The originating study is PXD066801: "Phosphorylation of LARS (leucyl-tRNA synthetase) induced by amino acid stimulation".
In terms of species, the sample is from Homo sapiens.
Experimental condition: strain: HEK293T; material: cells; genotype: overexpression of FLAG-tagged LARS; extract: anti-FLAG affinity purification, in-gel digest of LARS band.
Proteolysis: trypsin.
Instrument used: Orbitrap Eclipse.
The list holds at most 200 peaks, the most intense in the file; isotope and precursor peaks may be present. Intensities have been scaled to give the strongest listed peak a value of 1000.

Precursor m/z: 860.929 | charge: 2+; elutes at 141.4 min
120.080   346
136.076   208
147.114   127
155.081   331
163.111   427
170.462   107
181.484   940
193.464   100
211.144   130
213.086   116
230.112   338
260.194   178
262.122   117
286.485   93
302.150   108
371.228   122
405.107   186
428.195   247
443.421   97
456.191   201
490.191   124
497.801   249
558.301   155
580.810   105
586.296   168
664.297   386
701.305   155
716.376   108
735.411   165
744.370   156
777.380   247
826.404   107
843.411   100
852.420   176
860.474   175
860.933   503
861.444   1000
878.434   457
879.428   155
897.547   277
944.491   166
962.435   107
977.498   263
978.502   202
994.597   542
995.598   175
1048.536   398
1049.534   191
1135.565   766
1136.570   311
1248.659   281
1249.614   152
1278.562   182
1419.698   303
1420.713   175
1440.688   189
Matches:
#1 PGFGNLSAVTIC(+57.02)DELK 99%
Mods: carbamidomethylation on C12
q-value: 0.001
Taxon: Homo sapiens
Neutral mass: 1719.843 Da
Order taken from the database: P1-G2, G4-N5, C12-E14
Matched peaks:
147.114,y1 +K
260.194,y2 +L
664.297,y5 +C(+57.02)DE
777.380,y6 +I
878.434,y7 +T
977.498,y8 +V
1048.536,y9 +A
1135.565,y10 +S
1248.659,y11 +L
1419.698,y13 +GN
155.081,b2 +PG
302.150,b3 +F
586.296,b6 +GNL
744.370,b8 +SA
944.491,b10 +VT
371.228,y3-H2O
456.191,b5-NH3
826.404,b9-NH3
558.301,a6
716.376,a8
852.420,precursor-NH3++
860.933,precursor++
405.107,internal C(+57.02)DE
120.080,immonium F
978.502,y8 13C
1049.534,y9 13C
1136.570,y10 13C
1420.713,y13 13C